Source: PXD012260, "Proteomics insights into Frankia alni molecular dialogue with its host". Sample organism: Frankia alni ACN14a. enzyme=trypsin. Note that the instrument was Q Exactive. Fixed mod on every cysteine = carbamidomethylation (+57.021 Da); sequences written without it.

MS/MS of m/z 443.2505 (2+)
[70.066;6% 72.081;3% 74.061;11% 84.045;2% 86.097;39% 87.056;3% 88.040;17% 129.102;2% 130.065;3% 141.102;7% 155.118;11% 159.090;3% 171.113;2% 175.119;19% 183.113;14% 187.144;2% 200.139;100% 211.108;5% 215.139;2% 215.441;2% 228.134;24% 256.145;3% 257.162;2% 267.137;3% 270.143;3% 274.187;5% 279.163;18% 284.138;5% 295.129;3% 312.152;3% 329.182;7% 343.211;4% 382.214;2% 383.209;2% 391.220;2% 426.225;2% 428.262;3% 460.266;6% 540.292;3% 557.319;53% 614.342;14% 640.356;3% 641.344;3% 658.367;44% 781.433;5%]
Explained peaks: 175.12 = y(1), 274.19 = y(2), 460.27 = y(3), 557.32 = y(4), 279.16 = y(4) 2+, 658.37 = y(5), 228.13 = b(2), 329.18 = b(3), 257.16 = y(2)-NH3, 540.29 = y(4)-NH3, 640.36 = y(5)-H2O, 641.34 = y(5)-NH3, 211.11 = b(2)-NH3, 312.15 = b(3)-NH3, 87.06 = a(1), 200.14 = a(2), 187.14 = internal-IT-CO, 215.14 = internal-IT, 256.15 = internal-PW-CO, 284.14 = internal-PW, 383.21 = internal-PWV, 70.07 = immonium P, 72.08 = immonium V, 74.06 = immonium T, 86.10 = immonium L/I, 159.09 = immonium W
Proposed peptide: NITPWVR
ID confidence: near certain, 99%
Share of listed intensity explained: 79% | Cleavages seen: 5 of 6 | Neutral mass: 884.486 Da | Residues whose order the peaks leave open: N1-I2